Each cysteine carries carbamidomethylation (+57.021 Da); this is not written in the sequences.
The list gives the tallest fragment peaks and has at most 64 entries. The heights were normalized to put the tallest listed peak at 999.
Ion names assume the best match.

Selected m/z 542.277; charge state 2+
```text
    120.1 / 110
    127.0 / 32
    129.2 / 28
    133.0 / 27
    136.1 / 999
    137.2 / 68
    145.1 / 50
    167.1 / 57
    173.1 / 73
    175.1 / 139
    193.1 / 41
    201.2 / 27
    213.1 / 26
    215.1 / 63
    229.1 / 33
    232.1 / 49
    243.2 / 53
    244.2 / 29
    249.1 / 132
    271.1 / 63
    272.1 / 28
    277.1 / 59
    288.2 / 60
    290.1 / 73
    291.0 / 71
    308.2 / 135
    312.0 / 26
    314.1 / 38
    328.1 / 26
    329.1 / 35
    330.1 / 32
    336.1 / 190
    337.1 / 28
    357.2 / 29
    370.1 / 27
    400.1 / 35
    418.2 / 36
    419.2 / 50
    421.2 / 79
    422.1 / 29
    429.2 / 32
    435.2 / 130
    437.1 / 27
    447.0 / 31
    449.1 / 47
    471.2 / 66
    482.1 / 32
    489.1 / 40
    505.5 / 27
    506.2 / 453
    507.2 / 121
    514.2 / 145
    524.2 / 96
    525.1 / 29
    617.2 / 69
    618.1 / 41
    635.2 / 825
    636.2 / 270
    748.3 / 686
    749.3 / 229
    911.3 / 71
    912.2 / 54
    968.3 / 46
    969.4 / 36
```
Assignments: y1 +R at 175.1; y2 +L at 288.2; y3 +F at 435.2; y4 +A at 506.2; y5 +E at 635.2; y6 +L at 748.3; y7 +Y at 911.3; y8 +G at 968.3; b2 +N(deam)G at 173.1; b3 +Y at 336.1; b4 +L at 449.1; y2-17 at 271.1; y3-17 at 418.2; y5-18 at 617.2; a2 at 145.1; a3 at 308.2; imm F at 120.1; imm Y at 136.1; y4 iso1 at 507.2; y5 iso1 at 636.2; y6 iso1 at 749.3; y7 iso1 at 912.2
Ranking:
1. N(deam)GYLEAFLR, 99%
Modified residues: deamidation on N1; Elemental formula: C50H74N12O15; Precursor neutral mass: 1082.539 Da; Residues the ladder does not order: none

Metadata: Sampled organism(s): Plasmodium berghei anka. Sample details: strain: ANKA; material: purified gametocytes; extract: co-immunoprecipitation, on-bead trypsin digest. Note that the instrument was Orbitrap Fusion Lumos. Fragment tolerance: 0.5 m/z.